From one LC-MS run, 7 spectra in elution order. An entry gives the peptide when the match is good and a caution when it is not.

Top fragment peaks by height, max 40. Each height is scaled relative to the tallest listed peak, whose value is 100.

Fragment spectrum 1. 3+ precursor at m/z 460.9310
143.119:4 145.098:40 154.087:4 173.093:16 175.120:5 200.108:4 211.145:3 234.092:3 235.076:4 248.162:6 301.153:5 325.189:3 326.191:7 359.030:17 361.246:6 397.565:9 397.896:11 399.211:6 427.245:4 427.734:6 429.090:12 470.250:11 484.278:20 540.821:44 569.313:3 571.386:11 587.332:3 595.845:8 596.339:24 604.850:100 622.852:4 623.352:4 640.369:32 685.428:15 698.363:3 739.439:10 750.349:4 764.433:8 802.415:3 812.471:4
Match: TAQLLREVAHSR
Assignment confidence: 0.99
Not ruled out: -
Formula: C58H101N21O18; Neutral mass: 1379.771 Da; Order taken from the database: H10-S11
Assignments:
145.10,a2+
173.09,b2+
175.12,y1+
200.11,y3++
301.15,b3+
399.21,y3+
427.25,y11+++
427.73,y7++
470.25,y4+
484.28,y8++
540.82,y9++
569.31,y5+
595.85,y10-H2O++
596.34,y10-NH3++
604.85,y10++
640.37,y11++
698.36,y6+
812.47,b7+

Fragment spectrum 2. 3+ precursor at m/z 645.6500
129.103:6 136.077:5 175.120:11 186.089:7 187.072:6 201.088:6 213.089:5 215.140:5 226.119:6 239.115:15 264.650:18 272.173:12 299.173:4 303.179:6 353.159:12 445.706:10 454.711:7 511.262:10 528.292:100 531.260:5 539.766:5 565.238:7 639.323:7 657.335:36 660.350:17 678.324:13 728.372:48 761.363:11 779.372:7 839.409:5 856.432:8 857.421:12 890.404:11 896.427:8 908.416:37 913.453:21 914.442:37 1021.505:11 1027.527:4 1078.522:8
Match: THNPDLTELGQ(deam)AEPQQR
Assignment confidence: 0.98
Not ruled out: -
Formula: C80H127N25O31; Neutral mass: 1933.928 Da; Order taken from the database: T1-H2, P4-D5, P14-Q15
Assignments:
175.12,y1+
187.07,int. GQ(deam)
201.09,int. Q(deam)A
213.09,int. PD
215.14,int. LT
226.12,int. PQ
239.12,b2+
264.65,y4++
303.18,y2+
353.16,b3+
445.71,b8-H2O++
454.71,b8++
511.26,y4-NH3+
528.29,y4+
539.77,b10++
565.24,b5+
639.32,y5-H2O+
657.34,y5+
678.32,b6+
728.37,y6+
761.36,b7-H2O+
779.37,b7+
839.41,y7-H2O+
857.42,y7+
890.40,b8-H2O+
896.43,y8-H2O+
908.42,b8+
914.44,y8+
1021.51,b9+
1027.53,y9+
1078.52,b10+

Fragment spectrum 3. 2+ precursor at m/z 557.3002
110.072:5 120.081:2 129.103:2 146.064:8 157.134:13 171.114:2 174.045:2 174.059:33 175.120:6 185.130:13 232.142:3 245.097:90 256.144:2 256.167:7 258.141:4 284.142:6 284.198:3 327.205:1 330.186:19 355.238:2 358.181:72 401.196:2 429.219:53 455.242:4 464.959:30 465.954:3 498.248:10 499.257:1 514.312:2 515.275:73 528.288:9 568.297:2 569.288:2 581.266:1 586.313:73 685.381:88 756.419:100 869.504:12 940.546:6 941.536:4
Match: (ac)-MALAVAPWGR
Assignment confidence: 0.99
Not ruled out: -
Formula: C51H80N14O12S; Neutral mass: 1112.586 Da; Order taken from the database: P7-W8
Assignments:
146.06,a1+
157.13,int. AL-CO
171.11,int. AV
174.06,b1+
175.12,y1+
185.13,int. AL
232.14,y2+
245.10,b2+
256.14,int. PW-CO
256.17,int. ALA
284.14,int. PW
284.20,int. LAV
330.19,a3+
355.24,int. ALAV
358.18,b3+
401.20,y3-NH3+
429.22,b4+
498.25,y4-NH3+
515.28,y4+
528.29,b5+
569.29,y5-NH3+
586.31,y5+
685.38,y6+
756.42,y7+
869.50,y8+
940.55,y9+

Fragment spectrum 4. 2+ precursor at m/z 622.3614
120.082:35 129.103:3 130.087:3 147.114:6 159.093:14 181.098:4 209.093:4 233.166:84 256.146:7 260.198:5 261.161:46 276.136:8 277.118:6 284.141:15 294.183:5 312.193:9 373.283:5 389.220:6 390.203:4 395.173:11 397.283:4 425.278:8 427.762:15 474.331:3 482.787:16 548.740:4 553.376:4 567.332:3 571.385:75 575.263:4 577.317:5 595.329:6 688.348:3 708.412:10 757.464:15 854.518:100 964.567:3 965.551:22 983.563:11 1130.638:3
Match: LFQ(deam)PWPTLLK
Assignment confidence: 0.99
Not ruled out: -
Formula: C63H94N12O14; Neutral mass: 1242.708 Da; Order taken from the database: none
Assignments:
120.08,imm. F
129.10,y1-H2O+
130.09,y1-NH3+
147.11,y1+
159.09,imm. W
233.17,a2+
256.15,int. PW-CO
260.20,y2+
261.16,b2+
277.12,int. FQ(deam)
284.14,int. PW
294.18,int. PTL-H2O
312.19,int. PTL
373.28,y3+
390.20,b3+
425.28,int. PTLL
427.76,y7++
474.33,y4+
553.38,y5-H2O+
571.39,y5+
595.33,int. PWPTL
708.41,int. PWPTLL
757.46,y6+
854.52,y7+
965.55,y8-H2O+
983.56,y8+
1130.64,y9+

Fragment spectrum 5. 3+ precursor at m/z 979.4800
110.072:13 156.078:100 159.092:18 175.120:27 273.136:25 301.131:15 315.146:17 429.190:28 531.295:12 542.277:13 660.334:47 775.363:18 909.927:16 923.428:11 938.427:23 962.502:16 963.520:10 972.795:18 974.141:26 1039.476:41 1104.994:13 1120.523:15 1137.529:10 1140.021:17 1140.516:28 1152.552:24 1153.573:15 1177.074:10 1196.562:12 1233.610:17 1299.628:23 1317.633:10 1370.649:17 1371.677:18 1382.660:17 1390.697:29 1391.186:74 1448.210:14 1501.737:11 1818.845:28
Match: (ac)-NWQLLAVNHPGYMAFLTYDEVQER
Assignment confidence: 0.99
Not ruled out: -
Formula: C134H194N34O39S; Neutral mass: 2935.418 Da; Order taken from the database: W2-Q3, A6-H9, P10-A14, V21-E23
Assignments:
110.07,imm. H
159.09,imm. W
175.12,y1+
315.15,a2+
531.30,y4+
660.33,y5+
775.36,y6+
909.93,y15++
938.43,y7+
1039.48,y8+
1120.52,y19++
1152.55,y9+
1177.07,y20++
1233.61,y21++
1299.63,y10+
1390.70,y23++
1818.85,y15+

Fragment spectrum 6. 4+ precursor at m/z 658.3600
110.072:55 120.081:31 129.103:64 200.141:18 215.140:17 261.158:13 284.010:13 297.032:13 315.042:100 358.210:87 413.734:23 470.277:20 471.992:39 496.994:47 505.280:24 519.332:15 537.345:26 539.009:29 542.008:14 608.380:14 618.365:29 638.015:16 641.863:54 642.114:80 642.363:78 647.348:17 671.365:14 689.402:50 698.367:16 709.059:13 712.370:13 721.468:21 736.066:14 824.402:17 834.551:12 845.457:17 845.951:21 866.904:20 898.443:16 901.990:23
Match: Q(deam)LAKLAIIFSHMHAELHALFPGGK
Assignment confidence: 0.65
Not ruled out: QLAKLAIIFSHMHAELHALFPGGK isolated at M+1 (confidence 0.25)
Neutral mass: 2629.411 Da
Assignments (top candidate):
110.07,imm. H
120.08,imm. F
129.10,y1-H2O+
215.14,a2+
261.16,y3+
358.21,y4+
413.73,y8++
470.28,y9++
505.28,y5+
537.35,b5-H2O+
608.38,b6-H2O+
618.37,y6+
689.40,y7+
721.47,b7-H2O+
834.55,b8-H2O+

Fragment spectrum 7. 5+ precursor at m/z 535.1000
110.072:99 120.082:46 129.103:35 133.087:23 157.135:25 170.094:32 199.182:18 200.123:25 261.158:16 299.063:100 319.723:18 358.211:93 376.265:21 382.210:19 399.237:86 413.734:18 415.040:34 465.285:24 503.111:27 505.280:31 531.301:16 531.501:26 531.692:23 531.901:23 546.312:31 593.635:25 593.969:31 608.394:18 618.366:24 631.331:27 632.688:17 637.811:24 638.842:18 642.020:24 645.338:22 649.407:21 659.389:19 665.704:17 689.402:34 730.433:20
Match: (ac)-QLAKLAIIFSHMHAELHALFPGGK
Assignment confidence: 0.90
Not ruled out: -
Formula: C125H195N33O30S; Neutral mass: 2670.464 Da; Order taken from the database: Q1-I7, F9-M12, H13-L16, G22-K24
Assignments:
110.07,imm. H
120.08,imm. F
129.10,y1-H2O+
261.16,y3+
358.21,y4+
413.73,y8++
465.29,b4-H2O+
505.28,y5+
531.50,p-H2O^5
531.69,p-NH3^5
593.64,y16+++
593.97,y16+++ iso1
618.37,y6+
631.33,y17+++
638.84,y12++
649.41,b6-H2O+
689.40,y7+

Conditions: Taxonomy: Homo sapiens. Digest: trypsin. Fragmentation: HCD.